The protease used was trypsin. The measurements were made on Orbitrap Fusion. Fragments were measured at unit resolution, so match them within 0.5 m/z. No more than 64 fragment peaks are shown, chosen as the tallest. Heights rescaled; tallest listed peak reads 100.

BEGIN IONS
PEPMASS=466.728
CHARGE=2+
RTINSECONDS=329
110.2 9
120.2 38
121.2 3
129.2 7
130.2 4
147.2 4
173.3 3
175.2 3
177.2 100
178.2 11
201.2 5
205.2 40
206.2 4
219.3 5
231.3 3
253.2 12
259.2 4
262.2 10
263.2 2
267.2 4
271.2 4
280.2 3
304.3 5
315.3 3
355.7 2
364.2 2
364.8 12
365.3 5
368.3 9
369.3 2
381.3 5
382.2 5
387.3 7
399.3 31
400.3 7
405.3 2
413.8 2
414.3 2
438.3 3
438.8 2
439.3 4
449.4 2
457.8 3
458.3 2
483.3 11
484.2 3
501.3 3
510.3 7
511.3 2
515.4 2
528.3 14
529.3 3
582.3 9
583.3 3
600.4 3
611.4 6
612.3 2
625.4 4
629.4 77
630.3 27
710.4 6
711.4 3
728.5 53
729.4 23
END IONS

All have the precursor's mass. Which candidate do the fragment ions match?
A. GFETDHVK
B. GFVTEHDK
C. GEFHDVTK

(B)
Matches (b and y ions) = 5 for A, 12 for B and 3 for C.

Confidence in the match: 0.99
Assignments:
110.2  Imm-H
120.2  Imm-F
129.2  y1-H2O+
147.2  y1+
177.2  a2+
205.2  b2+
262.2  y2+
304.3  b3+
364.8  y6++
381.3  y3-H2O+
387.3  b4-H2O+
399.3  y3+
400.3  y3+ iso1
405.3  b4+
510.3  y4-H2O+
528.3  y4+
529.3  y4+ iso1
611.4  y5-H2O+
629.4  y5+
630.3  y5+ iso1
710.4  y6-H2O+
728.5  y6+
729.4  y6+ iso1